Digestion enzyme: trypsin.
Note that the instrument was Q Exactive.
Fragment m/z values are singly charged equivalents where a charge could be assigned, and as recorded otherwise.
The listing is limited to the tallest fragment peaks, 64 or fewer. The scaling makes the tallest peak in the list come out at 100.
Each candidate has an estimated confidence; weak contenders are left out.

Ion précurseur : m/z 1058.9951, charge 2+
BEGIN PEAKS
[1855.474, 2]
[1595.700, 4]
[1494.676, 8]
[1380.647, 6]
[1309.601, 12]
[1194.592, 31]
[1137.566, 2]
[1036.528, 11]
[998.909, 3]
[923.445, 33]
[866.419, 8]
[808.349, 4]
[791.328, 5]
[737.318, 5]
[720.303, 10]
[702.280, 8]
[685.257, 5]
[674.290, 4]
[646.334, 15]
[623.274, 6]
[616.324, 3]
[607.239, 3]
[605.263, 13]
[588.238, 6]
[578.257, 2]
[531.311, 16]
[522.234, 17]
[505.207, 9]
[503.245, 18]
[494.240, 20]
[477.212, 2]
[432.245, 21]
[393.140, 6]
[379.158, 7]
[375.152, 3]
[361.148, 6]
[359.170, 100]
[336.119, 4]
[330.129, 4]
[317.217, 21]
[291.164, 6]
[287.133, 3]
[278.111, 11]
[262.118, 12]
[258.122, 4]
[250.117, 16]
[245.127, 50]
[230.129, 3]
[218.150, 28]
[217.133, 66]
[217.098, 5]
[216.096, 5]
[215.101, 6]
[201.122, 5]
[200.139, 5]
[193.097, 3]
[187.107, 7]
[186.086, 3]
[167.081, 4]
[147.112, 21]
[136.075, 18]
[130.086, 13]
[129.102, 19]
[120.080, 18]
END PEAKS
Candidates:
#1 PFNYTNADGTLGGYDVDVAK (prob. 99%)
PTMs: none; Molecular formula: C94H137N23O33; Calculated monoisotopic mass: 2115.9749 Da; Error: +0.3 ppm; Cleavages seen: 17 of 19; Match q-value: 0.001; Residues the ladder does not order: P1-F2, G13-Y14
Peak identities: 147.112 -> y1, 218.150 -> y2, 317.217 -> y3, 432.245 -> y4, 531.311 -> y5, 646.334 -> y6, 866.419 -> y8, 923.445 -> y9, 1036.528 -> y10, 1137.566 -> y11, 1194.592 -> y12, 1309.601 -> y13, 1380.647 -> y14, 1494.676 -> y15, 245.127 -> b2, 359.170 -> b3, 522.234 -> b4, 623.274 -> b5, 737.318 -> b6, 808.349 -> b7, 129.102 -> y1-H2O, 130.086 -> y1-NH3, 200.139 -> y2-H2O, 201.122 -> y2-NH3, 505.207 -> b4-NH3, 605.263 -> b5-H2O, 720.303 -> b6-NH3, 791.328 -> b7-NH3, 217.133 -> a2, 494.240 -> a4, 186.086 -> internal NA, 187.107 -> internal DV-CO, 215.101 -> internal DV, 216.096 -> internal TN, 250.117 -> internal NY-CO, 262.118 -> internal FN, 278.111 -> internal NY, 287.133 -> internal TNA, 330.129 -> internal DVD, 336.119 -> internal GYD, 361.148 -> internal NYT-H2O, 379.158 -> internal NYT, 393.140 -> internal GGYD, 120.080 -> Imm-F, 136.075 -> Imm-Y